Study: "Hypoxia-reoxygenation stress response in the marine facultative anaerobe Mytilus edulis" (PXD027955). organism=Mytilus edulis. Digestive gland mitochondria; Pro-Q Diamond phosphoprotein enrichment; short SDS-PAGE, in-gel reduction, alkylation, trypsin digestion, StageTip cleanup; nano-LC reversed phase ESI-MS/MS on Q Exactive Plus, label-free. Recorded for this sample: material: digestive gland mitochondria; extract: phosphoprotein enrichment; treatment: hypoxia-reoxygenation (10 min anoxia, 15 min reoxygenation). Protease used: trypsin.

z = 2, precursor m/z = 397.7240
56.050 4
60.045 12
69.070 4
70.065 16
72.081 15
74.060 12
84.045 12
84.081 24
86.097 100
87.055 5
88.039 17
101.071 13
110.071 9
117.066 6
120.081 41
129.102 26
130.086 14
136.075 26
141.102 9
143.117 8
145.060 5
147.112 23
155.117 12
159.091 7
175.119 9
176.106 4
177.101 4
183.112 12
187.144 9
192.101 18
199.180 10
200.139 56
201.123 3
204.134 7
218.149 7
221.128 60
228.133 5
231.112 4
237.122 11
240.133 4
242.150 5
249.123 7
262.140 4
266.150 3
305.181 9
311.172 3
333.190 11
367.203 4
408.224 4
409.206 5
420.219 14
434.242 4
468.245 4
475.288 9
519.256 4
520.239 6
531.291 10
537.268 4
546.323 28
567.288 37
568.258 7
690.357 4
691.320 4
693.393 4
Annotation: imm(S) (60.045) | a1 (74.060) | imm(K-NH3) (84.081) | imm(L/I) (86.097) | imm(F) (120.081) | y1-H2O (129.102) | y1-NH3 (130.086) | y1 (147.112) | y2-H2O (200.139) | y2-NH3 (201.123) | y2 (218.149) | a2 (221.128) | b2-H2O (231.112) | int AGL (242.150) | b2 (249.123) | y3 (305.181) | y5 (475.288) | y6 (546.323) | y7 (693.393)
Best hit: TFAGLSAK - 99%
Modified residues: none; Chemical formula: C36H59N9O11; Monoisotopic mass: 793.4334 Da; Intensity explained: 53%; Backbone bonds with an ion: 6 of 7; Protein: DUF7789 domain-containing protein (MEDL_66218, A0A8S3VAJ5); Position in protein: 56-63; Taxon: Mytilus edulis; Measured neutral mass: 793.433 Da; Order not fixed by the main ion series: G4-L5